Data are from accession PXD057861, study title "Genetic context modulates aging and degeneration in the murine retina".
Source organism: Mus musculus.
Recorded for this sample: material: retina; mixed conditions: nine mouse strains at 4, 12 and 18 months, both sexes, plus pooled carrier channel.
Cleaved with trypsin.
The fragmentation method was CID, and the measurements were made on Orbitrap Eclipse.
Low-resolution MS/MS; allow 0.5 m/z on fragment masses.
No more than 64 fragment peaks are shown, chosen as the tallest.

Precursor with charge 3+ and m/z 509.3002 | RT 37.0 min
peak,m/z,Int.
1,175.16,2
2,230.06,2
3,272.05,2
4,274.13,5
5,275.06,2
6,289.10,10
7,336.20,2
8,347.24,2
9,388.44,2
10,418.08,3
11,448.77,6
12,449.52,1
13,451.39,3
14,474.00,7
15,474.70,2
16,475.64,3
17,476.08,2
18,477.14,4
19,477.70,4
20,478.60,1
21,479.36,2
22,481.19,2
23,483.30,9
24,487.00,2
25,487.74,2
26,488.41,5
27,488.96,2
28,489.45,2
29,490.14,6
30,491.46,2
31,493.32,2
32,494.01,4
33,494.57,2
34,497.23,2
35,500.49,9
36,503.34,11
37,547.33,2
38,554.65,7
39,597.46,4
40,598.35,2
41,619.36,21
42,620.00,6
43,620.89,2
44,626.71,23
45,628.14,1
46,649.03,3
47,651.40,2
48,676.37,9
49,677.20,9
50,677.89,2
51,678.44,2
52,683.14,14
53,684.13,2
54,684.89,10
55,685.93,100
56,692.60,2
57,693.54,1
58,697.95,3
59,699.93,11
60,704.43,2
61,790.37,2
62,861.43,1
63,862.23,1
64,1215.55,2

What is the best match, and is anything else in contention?
[+304.2071]-LEK[+304.2071]EENR, high, 99%

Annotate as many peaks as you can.
y2 (289.10) | b5²⁺ (619.36) | b6²⁺ (676.37) | y2-NH3 (272.05) | parent-H2O³⁺ (503.34)

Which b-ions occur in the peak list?
b5 and b6.

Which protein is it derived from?
cAMP-dependent protein kinase type I-beta regulatory subunit (Prkar1b, P12849), residues 57 to 63.

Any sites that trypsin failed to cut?
The chain stayed uncut after K3, which makes 1.

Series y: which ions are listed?
y2.